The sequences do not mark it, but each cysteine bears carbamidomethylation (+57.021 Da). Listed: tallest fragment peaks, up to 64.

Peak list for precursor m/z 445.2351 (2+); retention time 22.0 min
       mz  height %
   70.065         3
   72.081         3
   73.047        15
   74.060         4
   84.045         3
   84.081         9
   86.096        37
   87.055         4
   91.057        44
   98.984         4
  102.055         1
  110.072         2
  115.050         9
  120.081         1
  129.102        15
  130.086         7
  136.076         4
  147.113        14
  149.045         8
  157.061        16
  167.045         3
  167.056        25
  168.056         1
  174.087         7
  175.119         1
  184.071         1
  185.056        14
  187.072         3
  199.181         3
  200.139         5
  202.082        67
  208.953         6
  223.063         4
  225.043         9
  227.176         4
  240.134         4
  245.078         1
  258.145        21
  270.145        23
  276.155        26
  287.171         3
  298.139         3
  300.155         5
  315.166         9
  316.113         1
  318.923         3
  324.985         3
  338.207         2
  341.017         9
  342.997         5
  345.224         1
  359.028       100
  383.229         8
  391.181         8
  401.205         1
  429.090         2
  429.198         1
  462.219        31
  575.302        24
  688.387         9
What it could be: {"SNILADEK": "99%"}
Modifications: none; Chemical formula: C37H64N10O15; Mass error: +0.4 ppm; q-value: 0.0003; Observed mass: 888.456 Da
Identified fragments:
147.113,y1
276.155,y2
391.181,y3
462.219,y4
575.302,y5
688.387,y6
202.082,b2
315.166,b3
129.102,y1-18
130.086,y1-17
258.145,y2-18
184.071,b2-18
185.056,b2-17
298.139,b3-17
174.087,a2
287.171,a3
187.072,int(AD)
199.181,int(IL-28)
227.176,int(IL)
245.078,int(DE)
300.155,int(LAD)
316.113,int(ADE)
429.198,int(LADE)
84.045,imm(E-18)
84.081,imm(K-17)
86.096,imm(L/I)
87.055,imm(N)
102.055,imm(E)

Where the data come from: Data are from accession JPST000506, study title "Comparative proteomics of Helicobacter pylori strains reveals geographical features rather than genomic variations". Sample details: organism: Helicobacter pylori. Cleavage enzyme: trypsin.